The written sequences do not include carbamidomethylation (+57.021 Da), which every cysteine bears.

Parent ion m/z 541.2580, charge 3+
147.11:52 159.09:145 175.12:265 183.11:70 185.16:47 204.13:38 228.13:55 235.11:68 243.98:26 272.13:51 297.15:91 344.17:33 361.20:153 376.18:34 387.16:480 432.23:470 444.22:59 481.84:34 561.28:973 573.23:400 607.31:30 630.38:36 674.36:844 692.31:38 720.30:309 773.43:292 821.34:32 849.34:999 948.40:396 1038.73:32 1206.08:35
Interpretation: RDN(+0.98)GEFEVIEAWR
Chance of being right: 0.98
Modifications: deamidation on N3
Elemental formula: C71H104N20O24
Share of listed intensity explained: 89%
Cleavages seen: 10 of 12
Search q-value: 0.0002
Measured neutral mass: 1620.752 Da
Order not shown by the fragments: R1-D2, G4-E5
Labelled peaks: b7 849.34, y4 561.28, y5 674.36, b3 387.16, y3 432.23, b5 573.23, b8 948.40, b6 720.30, y6 773.43, y1 175.12, y2 361.20, Imm-W 159.09, b2 272.13, y2-NH3 344.17, a7 821.34

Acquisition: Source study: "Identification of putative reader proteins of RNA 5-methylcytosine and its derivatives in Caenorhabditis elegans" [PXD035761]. organism=Caenorhabditis elegans. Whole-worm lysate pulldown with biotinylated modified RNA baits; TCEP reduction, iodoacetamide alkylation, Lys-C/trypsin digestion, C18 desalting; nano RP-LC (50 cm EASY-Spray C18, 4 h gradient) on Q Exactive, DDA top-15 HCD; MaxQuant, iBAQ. Conditions of this sample: material: whole worm lysate, RNA bait pulldown; time: gravid adult; medium: NGM plates with E. coli HB101. Digestion of the proteins employed trypsin. Mass spectrometer used: Q Exactive. Fragment m/z values are singly charged equivalents where a charge could be assigned, and as recorded otherwise.